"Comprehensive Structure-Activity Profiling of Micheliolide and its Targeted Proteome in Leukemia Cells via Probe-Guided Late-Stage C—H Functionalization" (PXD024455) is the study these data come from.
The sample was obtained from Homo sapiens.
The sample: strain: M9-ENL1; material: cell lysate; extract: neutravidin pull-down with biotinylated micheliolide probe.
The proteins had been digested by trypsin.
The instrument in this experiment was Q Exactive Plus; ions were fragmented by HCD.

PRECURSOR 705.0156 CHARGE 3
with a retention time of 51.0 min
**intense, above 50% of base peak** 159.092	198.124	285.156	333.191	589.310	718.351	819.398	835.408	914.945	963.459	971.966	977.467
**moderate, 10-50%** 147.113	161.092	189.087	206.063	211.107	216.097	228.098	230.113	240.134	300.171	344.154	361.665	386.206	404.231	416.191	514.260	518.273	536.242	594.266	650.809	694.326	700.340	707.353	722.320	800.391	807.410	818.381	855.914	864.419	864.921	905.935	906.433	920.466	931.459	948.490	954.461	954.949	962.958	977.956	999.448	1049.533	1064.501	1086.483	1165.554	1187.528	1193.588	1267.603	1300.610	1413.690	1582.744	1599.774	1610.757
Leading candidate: NAVTQE[Carbamidomethyl]FGPVPDTARYYK [long shot, 35%]; another sequence or form [likely, 65%]
Precursor neutral mass: 2112.025 Da
Assignments: y1 at 147.113, y12++ at 707.353, y13 at 1599.774, y13++ at 800.391, y14++ at 864.419, y15++ at 914.945, b3 at 285.156, b4 at 386.206, b5 at 514.260, y13-NH3 at 1582.744, y14-NH3++ at 855.914, y15-H2O++ at 905.935, y15-NH3++ at 906.433, y14++ M+1 at 864.921